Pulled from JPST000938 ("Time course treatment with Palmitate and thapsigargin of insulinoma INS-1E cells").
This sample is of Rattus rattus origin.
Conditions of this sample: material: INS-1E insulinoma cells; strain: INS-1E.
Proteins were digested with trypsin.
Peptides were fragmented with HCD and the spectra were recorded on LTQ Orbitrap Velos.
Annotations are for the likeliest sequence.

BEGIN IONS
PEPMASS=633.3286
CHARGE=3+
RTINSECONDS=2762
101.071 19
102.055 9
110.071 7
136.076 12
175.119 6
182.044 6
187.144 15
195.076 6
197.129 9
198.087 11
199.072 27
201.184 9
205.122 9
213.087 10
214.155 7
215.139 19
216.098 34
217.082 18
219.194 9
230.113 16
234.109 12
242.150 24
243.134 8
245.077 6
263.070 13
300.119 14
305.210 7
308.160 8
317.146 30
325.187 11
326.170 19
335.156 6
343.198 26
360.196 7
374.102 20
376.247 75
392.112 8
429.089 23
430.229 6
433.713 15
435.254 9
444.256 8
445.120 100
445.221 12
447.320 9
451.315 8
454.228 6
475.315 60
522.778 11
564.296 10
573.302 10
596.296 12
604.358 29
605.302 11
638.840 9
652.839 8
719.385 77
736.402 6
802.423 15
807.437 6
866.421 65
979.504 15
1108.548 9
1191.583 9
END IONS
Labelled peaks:
mz,ion
234.109,y2 +QS
335.156,y3 +T
376.247,b1 +(itraq8)-A
475.315,b2 +V
604.358,b3 +E
719.385,b4 +D
866.421,b5 +M(ox)
979.504,b6 +L
1108.548,b7 +E
216.098,y2-H2O
217.082,y2-NH3
317.146,y3-H2O
430.229,y4-H2O
802.423,b5-CH4SO
1191.583,b8-H2O
447.320,a2
187.144,internal-TL-CO
197.129,internal-TL-H2O
214.155,internal-LQ-CO
215.139,internal-TL
230.113,internal-TQ
242.150,internal-LQ
243.134,internal-LE
245.077,internal-ED
263.070,internal-DM(ox)
325.187,internal-TLQ-H2O
343.198,internal-TLQ
374.102,internal-EDM(ox)-H2O
392.112,internal-EDM(ox)
101.071,Q immonium
102.055,E immonium
305.210,intact tag
What it could be: {"(itraq8)-AVEDM(ox)LETLQITQS": "secure, 99%"}
Chemical formula: C73[13C]7H136N19[15N]O30S; Share of listed intensity explained: 62%; Bond coverage: 9 of 13; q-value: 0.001; Order not shown by the fragments: T8-I11, Q13-S14